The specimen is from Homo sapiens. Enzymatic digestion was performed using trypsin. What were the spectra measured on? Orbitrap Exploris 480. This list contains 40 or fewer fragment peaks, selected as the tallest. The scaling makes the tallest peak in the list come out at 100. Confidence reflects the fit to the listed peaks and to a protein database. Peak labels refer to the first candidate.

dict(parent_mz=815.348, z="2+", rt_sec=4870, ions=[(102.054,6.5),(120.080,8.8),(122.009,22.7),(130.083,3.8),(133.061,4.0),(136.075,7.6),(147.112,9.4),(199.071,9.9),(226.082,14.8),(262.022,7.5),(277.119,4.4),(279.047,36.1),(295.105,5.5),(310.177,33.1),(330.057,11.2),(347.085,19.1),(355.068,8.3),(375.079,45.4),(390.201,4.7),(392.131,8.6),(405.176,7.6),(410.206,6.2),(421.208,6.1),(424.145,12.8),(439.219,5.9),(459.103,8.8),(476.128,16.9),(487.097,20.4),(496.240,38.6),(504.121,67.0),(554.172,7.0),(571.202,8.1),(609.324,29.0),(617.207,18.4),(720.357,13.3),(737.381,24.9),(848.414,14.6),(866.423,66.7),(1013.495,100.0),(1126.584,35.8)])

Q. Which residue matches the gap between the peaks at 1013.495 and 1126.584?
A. Delta = 113.089; match: leucine or isoleucine (L/I) (residue mass 113.084).

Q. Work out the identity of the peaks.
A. 102.05 imm. E | 120.08 imm. F | 136.08 imm. Y | 147.11 y1 | 226.08 b2 | 277.12 FE internal | 279.05 C[+45.9877]E internal | 310.18 y2 | 347.09 a3 | 375.08 b3 | 390.20 ELF internal | 392.13 C[+45.9877]EL internal | 405.18 FEQ internal | 421.21 y3-18 | 439.22 y3 | 476.13 a4 | 487.10 b4-17 | 496.24 y4 | 504.12 b4 | 609.32 y5 | 617.21 b5 | 720.36 y6-17 | 737.38 y6 | 848.41 y7-18 | 866.42 y7 | 1013.50 y8 | 1126.58 y9

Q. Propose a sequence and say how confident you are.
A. [-17.0265]-QNC[+45.9877]ELFEQLGEYK, 0.99

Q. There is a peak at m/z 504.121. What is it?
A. The annotation at m/z 504.121 is b4, which stands for the first 4 residues (QNCE), charge 1+.

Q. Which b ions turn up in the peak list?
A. b2, b3, b4 and b5.

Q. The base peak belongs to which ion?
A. Assignment for m/z 1013.495: y8, i.e. the last 8 residues (FEQLGEYK), charge 1+.